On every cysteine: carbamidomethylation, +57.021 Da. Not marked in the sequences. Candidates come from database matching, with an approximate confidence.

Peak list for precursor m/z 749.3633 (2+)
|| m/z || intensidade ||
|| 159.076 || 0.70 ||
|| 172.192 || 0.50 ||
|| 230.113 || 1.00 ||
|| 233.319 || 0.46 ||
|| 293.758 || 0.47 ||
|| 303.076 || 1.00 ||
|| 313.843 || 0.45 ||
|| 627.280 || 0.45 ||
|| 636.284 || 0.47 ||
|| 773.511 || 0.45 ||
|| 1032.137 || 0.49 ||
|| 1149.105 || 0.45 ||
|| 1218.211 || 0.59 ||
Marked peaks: 627.280 y5 | 159.076 b2 +SA | 230.113 b3 +A
Proposed peptides: {"SAAALNETIEHVNE": "60%"}

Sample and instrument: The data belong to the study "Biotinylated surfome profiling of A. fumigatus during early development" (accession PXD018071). The origin of the sample is Aspergillus fumigatus CEA10. Sample details: strain: CEA10; extract: SDS buffer extract. The digestion used trypsin. Acquisition instrument: Q Exactive HF.